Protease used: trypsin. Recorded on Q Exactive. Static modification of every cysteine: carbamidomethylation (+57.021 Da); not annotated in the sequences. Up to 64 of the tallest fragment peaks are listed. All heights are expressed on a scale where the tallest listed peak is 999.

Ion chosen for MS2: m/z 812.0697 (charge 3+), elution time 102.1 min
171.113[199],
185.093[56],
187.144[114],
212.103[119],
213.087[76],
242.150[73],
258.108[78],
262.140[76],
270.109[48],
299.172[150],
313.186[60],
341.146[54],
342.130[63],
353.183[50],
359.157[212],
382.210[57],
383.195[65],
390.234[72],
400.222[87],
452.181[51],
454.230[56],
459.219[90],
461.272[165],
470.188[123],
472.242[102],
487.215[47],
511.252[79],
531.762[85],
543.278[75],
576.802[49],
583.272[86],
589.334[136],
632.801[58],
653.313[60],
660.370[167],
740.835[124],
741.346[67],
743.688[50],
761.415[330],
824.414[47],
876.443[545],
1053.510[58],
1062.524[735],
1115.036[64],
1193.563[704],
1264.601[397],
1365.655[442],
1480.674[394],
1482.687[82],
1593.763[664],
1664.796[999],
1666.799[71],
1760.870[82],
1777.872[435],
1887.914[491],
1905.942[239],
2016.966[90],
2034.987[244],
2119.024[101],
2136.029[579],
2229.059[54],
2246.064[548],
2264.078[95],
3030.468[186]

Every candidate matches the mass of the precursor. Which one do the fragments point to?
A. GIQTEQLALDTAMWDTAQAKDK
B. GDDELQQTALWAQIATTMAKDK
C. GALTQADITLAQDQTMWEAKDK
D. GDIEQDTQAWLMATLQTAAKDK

GIQTEQLALDTAMWDTAQAKDK, candidate A. b and y ions matched in the spectrum: 25 for A, 3 for B, 6 for C and 4 for D.

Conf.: confident
Peaks accounted for:
b2	171.11
int(IQ)	242.15
int(EQ)	258.11
y2	262.14
b3	299.17
int(QLA)	313.19
int(QTE-18)	341.15
int(QTE)	359.16
b4-18	382.21
b4-17	383.20
y3	390.23
b4	400.22
y4	461.27
int(IQTE)	472.24
int(QTEQ)	487.22
b5-18	511.25
y9(2+)	531.76
y5	589.33
y11(2+)	632.80
y6	660.37
y13(2+)	740.84
y7	761.42
b8-17	824.41
y8	876.44
y9	1062.52
y10	1193.56
y11	1264.60
y12	1365.66
y13	1480.67
y14	1593.76
y15	1664.80
y16-17	1760.87
y16	1777.87
y17-18	1887.91
y17	1905.94
y18-18	2016.97
y18	2034.99
y19	2136.03
y20-18	2246.06
y20	2264.08